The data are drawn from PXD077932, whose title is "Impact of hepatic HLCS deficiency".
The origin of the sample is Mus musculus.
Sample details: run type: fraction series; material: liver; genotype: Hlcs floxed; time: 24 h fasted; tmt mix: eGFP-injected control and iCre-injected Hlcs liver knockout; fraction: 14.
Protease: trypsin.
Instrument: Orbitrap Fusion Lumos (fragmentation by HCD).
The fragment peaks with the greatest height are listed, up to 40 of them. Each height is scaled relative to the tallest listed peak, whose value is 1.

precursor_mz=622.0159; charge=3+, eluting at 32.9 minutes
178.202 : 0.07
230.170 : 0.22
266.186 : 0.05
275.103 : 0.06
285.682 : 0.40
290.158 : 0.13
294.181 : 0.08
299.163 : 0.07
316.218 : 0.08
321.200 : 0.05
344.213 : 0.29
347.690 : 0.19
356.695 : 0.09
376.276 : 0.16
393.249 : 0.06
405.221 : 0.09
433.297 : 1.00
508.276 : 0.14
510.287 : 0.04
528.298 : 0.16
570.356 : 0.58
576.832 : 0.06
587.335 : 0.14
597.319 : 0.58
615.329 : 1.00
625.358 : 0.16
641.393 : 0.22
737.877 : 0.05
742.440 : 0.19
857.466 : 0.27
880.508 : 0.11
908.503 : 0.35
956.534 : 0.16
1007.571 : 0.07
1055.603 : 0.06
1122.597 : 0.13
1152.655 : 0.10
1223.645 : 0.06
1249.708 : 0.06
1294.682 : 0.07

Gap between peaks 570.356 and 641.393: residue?
Gap: 71.037 | Match: alanine (A) | Residue mass: 71.037

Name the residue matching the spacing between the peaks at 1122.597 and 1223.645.
Between the peaks lies a gap of 101.048, matching threonine (T), for which the residue mass is 101.048.

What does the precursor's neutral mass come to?
1863.026 Da, calculated as (m/z − 1.00728) × 3.

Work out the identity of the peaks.
tag ion 230.170
y3++ 285.682
int(PPV) 294.181
a1 316.218
y4++ 321.200
b1 344.213
y1 376.276
int(PPVV) 393.249
y2 433.297
int(PPVVD) 508.276
b3-H2O 510.287
b3 528.298
y3 570.356
y9++ 576.832
a4 587.335
b4-H2O 597.319
b4 615.329
y10++ 625.358
y4 641.393
y5 742.440
y6 857.466
a7 880.508
b7 908.503
y7 956.534
b8 1007.571
y8 1055.603
b9 1122.597
y9 1152.655
b10 1223.645
y10 1249.708
b11 1294.682

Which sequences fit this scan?
1. [TMT6plex]-NPSSPPVVDTAHGK[TMT6plex] (confident)

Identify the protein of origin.
Carboxylesterase 1F (Ces1f, Q91WU0), residues 19 to 32.

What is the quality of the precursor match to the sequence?
The error is +0.1 ppm, given a calculated m/z of 622.0158.

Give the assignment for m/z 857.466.
mz=857.466; ion=y6; description=the last 6 residues (DTAHGK), charge 1+

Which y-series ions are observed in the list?
y1, y2, y3, y4, y5, y6, y7, y8, y9 and y10.